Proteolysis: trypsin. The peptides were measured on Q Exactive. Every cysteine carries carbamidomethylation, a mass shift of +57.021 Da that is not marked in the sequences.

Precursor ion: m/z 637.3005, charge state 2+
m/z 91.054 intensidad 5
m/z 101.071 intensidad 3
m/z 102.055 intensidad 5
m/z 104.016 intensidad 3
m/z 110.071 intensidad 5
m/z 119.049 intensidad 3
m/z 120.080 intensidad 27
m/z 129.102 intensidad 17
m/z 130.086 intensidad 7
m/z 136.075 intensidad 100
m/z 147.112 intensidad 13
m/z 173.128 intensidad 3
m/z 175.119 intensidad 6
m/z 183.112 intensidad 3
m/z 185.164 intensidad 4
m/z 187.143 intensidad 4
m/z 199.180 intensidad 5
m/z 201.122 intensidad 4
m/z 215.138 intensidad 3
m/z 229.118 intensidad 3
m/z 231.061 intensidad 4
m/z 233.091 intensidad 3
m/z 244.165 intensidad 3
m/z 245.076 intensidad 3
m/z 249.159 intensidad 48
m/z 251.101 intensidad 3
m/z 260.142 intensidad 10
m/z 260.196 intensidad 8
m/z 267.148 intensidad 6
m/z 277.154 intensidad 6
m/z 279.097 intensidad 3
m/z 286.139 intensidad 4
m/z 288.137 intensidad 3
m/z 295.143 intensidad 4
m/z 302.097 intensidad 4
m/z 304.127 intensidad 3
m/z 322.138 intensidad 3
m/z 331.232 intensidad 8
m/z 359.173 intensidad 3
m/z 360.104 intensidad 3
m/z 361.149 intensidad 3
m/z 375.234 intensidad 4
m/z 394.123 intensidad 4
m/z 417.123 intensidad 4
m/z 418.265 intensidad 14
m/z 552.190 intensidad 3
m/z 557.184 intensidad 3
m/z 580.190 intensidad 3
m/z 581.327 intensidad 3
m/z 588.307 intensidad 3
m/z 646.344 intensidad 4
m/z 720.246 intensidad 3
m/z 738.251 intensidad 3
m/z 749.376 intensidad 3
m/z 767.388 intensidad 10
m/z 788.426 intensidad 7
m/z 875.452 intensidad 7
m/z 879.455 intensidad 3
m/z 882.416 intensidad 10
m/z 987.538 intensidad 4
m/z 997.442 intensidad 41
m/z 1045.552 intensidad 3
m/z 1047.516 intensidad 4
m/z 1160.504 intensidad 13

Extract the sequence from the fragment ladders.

The neutral mass is 1272.586 Da for the 2+ precursor at m/z 637.3005.

y series | from C-terminus | start H2O + H+ (19.018):
y1 147.112: +128.094 = K
y2 260.196: +113.084 = L/I
y3 331.232: +71.036 = A
y4 418.265: +87.033 = S
y5 581.327: +163.062 = Y
y? 767.388: +186.061 = a gap (could be W, or A + D, or E + G, in either order)
y? 882.416: +115.028 = D
y? 997.442: +115.026 = D
y? 1160.504: +163.062 = Y
What remains between the final y ion and the whole peptide (MH+)? 113.09 = L/I

Partial sequence: LYDD[186.061]YSALK. L stands for leucine or isoleucine, which have the same mass.

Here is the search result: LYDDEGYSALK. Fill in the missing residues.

EG accounts for the 186.061 gap (calc. 186.064).
The peptide's calculated mass is 1272.587 Da.

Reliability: very high
Explained peaks:
m/z 136.075: imm(Y)
m/z 249.159: a2
m/z 997.442: y9
m/z 129.102: y1-H2O
m/z 418.265: y4
m/z 1160.504: y10
m/z 147.112: y1
m/z 882.416: y8
m/z 767.388: y7
m/z 331.232: y3
m/z 260.196: y2
m/z 130.086: y1-NH3
m/z 277.154: b2
m/z 102.055: imm(E)
m/z 302.097: int. DEG
m/z 394.123: int. YDD
m/z 231.061: int. DD
m/z 417.123: int. DDEG
m/z 581.327: y5
m/z 233.091: int. YS-H2O
m/z 749.376: y7-H2O
m/z 251.101: int. YS
m/z 304.127: int. YSA-H2O
m/z 245.076: int. DE
m/z 322.138: int. YSA
m/z 360.104: int. DDE
m/z 279.097: int. YD